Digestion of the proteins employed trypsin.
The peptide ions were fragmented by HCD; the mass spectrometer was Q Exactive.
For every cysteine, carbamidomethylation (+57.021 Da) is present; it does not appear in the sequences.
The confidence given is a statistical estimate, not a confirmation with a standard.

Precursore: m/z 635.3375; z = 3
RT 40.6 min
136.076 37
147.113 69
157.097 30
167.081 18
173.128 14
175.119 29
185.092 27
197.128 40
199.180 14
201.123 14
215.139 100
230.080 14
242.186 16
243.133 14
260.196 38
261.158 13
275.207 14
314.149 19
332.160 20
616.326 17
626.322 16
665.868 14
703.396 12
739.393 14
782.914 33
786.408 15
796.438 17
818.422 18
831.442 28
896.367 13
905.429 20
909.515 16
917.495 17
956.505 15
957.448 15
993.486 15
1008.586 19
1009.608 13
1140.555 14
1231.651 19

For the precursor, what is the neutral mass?
The m/z less the proton mass (1.00728), all multiplied by 3, is 1902.991 Da.

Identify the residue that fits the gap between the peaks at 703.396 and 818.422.
That is a gap of 115.026, so it matches aspartate (D) (residue mass 115.027).

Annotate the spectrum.
m/z 215.139: a2
m/z 147.113: y1
m/z 782.914: y14 2+
m/z 157.097: int(VG)
m/z 831.442: y15 2+
m/z 185.092: int(PS)
m/z 332.160: int(PSF)
m/z 314.149: int(PSF-H2O)
m/z 1231.651: y11
m/z 167.081: int(PS-H2O)
m/z 818.422: y7
m/z 616.326: y11 2+
m/z 917.495: y8
m/z 242.186: int(LK)
m/z 665.868: y12 2+
m/z 275.207: y2
m/z 243.133: b2
m/z 739.393: y13 2+
m/z 703.396: y6

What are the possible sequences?
ELPSFVGEKVDEEGLKK (0.99)

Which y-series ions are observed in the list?
y1, y2, y6, y7, y8, y11, y12, y13, y14 and y15.

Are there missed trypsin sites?
Missed sites: 2, after K9 and K16.